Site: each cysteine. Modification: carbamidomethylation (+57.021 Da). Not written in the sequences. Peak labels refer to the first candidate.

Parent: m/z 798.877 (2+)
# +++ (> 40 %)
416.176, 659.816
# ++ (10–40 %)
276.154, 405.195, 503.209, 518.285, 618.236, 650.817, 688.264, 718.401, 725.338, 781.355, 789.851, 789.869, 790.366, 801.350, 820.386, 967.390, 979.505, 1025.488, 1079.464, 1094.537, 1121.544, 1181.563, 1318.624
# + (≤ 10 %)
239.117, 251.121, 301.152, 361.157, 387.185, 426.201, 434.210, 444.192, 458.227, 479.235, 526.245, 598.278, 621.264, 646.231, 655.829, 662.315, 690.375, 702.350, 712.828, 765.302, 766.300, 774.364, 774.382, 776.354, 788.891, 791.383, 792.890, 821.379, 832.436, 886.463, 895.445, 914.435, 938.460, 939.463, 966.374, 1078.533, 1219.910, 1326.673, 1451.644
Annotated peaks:
m/z 276.15: y2 +EK
m/z 405.20: y3 +Q[Deamidated]
m/z 518.29: y4 +I
m/z 718.40: y6 +SI
m/z 832.44: y7 +N
m/z 979.51: y8 +F
m/z 1094.54: y9 +D
m/z 1181.56: y10 +S
m/z 1318.62: y11 +H
m/z 659.82: y11²⁺
m/z 725.34: y12²⁺ +M
m/z 416.18: b3 +FMH
m/z 503.21: b4 +S
m/z 618.24: b5 +D
m/z 765.30: b6 +F
m/z 966.37: b8 +NS
m/z 1079.46: b9 +I
m/z 387.19: y3-H2O
m/z 650.82: y11-H2O²⁺
m/z 251.12: a2
m/z 789.87: parent-H2O²⁺
m/z 790.37: parent-NH3²⁺
Candidate: FMHSDFNSIIQ[Deamidated]EK [secure]
Molecular formula: C71H105N17O23S
Calculated mass: 1595.7290 Da
Share of listed intensity explained: 60%
Bonds covered: 11 of 12
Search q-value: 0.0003
Neutral mass: 1595.739 Da

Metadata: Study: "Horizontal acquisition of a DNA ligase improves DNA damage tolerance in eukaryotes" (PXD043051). The sample comes from Adineta vaga. Experimental condition: material: whole animal soluble protein extract. Digestion: trypsin. Acquisition instrument: timsTOF Pro.